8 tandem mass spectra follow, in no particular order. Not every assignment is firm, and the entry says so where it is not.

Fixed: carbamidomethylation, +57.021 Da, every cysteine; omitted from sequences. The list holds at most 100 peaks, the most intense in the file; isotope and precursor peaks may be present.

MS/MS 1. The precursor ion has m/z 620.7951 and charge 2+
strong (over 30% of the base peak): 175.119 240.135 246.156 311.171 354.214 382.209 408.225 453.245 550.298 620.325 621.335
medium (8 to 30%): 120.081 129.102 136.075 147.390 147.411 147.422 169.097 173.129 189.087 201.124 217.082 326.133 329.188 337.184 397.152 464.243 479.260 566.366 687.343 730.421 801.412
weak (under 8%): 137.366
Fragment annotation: nothing assigned
Proposed peptides: unassigned

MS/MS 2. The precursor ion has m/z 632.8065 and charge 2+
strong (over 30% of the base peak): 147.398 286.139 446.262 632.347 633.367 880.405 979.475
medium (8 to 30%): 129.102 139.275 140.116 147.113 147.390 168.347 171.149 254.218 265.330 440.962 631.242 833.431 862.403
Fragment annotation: nothing assigned
Proposed peptides: no confident match

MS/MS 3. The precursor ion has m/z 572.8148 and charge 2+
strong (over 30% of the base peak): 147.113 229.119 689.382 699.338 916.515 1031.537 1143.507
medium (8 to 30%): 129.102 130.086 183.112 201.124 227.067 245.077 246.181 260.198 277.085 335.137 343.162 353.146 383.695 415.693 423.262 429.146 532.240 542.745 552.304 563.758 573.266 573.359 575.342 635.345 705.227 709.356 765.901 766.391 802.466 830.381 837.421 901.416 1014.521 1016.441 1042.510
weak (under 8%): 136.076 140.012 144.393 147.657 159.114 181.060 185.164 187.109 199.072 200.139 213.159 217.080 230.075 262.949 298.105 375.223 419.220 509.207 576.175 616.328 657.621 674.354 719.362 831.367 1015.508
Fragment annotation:
- y1-18, 129.10
- y1-17, 130.09
- y1, 147.11
- a2, 201.12
- b2, 229.12
- int. DN, 230.08
- y2, 246.18
- b3, 343.16
- y3, 375.22
- y5, 575.34
- y6, 689.38
- y7, 802.47
- y8, 916.52
- y9-17, 1014.52
- y9, 1031.54
Proposed peptides:
- IDNLNSLEVK, probability 0.99

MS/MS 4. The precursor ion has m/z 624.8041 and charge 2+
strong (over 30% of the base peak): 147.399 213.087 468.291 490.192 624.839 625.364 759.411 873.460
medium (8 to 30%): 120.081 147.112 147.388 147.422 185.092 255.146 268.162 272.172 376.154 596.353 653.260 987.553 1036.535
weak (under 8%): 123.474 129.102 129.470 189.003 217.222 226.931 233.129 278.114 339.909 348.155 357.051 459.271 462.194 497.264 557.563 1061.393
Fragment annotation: nothing assigned
Proposed peptides: unidentified

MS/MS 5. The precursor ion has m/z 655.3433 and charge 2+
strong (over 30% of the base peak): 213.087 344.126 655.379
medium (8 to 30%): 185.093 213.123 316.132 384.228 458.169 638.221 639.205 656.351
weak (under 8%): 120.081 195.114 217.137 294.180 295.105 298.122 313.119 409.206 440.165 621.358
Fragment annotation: nothing assigned
Proposed peptides: none found

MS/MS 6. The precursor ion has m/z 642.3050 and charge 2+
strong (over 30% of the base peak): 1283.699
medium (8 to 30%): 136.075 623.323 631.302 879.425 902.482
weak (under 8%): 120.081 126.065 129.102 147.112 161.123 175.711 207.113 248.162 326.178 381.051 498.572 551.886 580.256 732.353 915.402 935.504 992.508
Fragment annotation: nothing assigned
Proposed peptides: not identified

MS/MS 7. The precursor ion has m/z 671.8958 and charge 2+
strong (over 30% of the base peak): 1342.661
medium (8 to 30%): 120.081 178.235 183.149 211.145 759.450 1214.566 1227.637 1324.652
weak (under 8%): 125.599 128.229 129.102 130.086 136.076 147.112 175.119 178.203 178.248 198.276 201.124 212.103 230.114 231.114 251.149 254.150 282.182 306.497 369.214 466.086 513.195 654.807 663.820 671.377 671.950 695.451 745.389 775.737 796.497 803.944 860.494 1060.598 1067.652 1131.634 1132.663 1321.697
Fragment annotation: nothing assigned
Proposed peptides: no peptide assigned

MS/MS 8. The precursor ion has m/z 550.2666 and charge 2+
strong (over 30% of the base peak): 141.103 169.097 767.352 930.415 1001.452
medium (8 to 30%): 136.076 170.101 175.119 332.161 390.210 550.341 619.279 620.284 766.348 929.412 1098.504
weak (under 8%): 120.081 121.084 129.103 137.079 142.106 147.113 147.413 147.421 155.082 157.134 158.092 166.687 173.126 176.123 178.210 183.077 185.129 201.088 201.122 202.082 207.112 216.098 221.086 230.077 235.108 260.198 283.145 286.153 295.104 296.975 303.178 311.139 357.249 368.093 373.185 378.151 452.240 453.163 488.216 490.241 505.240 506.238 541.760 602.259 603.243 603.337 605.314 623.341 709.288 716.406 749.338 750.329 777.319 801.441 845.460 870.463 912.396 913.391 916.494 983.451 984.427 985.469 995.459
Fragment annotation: nothing assigned
Proposed peptides: no reliable match

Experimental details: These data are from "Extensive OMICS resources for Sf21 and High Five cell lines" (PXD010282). Organisms in this study: Spodoptera frugiperda and Trichoplusia ni. Proteins were proteolysed with trypsin. Processing: isotope clusters collapsed and converted to charge 1; other peaks left as measured.